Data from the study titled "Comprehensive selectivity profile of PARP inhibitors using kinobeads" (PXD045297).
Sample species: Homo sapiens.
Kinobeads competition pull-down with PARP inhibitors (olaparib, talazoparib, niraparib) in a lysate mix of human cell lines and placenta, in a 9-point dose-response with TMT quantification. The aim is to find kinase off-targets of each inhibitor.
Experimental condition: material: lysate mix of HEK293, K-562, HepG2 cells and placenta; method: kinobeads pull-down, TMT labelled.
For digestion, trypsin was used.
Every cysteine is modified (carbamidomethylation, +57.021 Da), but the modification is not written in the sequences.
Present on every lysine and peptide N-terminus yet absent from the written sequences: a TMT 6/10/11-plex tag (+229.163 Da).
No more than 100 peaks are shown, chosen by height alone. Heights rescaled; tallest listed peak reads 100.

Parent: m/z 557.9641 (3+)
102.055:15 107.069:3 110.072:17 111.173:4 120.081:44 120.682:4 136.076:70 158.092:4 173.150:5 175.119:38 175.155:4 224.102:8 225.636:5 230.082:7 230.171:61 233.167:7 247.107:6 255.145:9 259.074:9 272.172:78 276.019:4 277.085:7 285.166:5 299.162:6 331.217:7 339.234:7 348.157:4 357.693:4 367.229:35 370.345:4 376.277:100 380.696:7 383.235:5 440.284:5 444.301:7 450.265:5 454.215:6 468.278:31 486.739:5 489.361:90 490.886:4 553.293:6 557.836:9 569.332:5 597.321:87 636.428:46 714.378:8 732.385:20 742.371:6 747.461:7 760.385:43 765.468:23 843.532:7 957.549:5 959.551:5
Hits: {"HTEYM[Oxidation]EFLK": "99%"}
Elemental formula: C71[13C]8H120N14[15N]2O21S | Precursor error: -2.3 ppm | Intensity explained: 74% | Bonds covered: 8 of 8 | Source protein: cGMP-dependent protein kinase 1 (PRKG1, Q13976) | Residues: 209-217 | Protein's organism: Homo sapiens | Observed mass: 1670.870 Da
Matched peaks: 376.277 y1 | 489.361 y2 | 597.321 b3 | 136.076 Imm-Y | 230.171 whole tag | 636.428 y3 | 120.081 Imm-F | 760.385 b4 | 367.229 b1 | 468.278 b2 | 765.468 y4 | 732.385 a4 | 110.072 Imm-H | 102.055 Imm-E | 259.074 int. M[Oxidation]E-H2O | 747.461 y4-H2O | 277.085 int. M[Oxidation]E | 380.696 b4²⁺ | 339.234 a1 | 742.371 b4-H2O | 299.162 b3²⁺ | 454.215 b5²⁺ | 569.332 a3 | 440.284 a2 | 383.235 y4²⁺ | 225.636 b2-H2O²⁺ | 450.265 b2-H2O